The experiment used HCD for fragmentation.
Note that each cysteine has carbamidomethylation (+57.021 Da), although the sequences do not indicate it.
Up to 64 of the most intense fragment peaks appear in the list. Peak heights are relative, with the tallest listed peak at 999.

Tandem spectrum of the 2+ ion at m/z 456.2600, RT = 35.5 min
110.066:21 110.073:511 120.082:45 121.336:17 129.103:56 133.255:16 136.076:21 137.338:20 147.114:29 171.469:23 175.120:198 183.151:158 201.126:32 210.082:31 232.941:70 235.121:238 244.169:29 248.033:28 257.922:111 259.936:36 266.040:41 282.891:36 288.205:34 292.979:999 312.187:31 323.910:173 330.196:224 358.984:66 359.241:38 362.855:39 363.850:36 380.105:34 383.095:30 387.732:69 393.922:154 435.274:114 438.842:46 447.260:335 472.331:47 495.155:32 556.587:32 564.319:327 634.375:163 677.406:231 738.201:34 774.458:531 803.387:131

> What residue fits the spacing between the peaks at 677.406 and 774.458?
Taking the difference yields 97.052, in agreement with proline (P), residue mass 97.053.

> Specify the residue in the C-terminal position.
Arginine (R)

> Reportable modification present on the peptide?
No, there is none to report.

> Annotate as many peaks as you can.
175.12 y1 +R; 288.21 y2 +L; 435.27 y3 +F; 564.32 y4 +E; 677.41 y5 +L; 774.46 y6 +P; 387.73 y6^2+; 235.12 b2 +HP; 330.20 b3-18; 447.26 parent-18^2+; 110.07 imm H; 120.08 imm F

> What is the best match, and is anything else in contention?
  HPLEFLR (confidence 0.99)

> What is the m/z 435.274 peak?
m/z 435.274: y3, the last 3 residues (FLR), charge 1+.

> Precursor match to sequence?
Theoretical m/z 456.2585; mass error +3.2 ppm.

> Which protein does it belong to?
UV excision repair protein RAD23 homolog B (RAD23B, P54727), residues 274 to 280.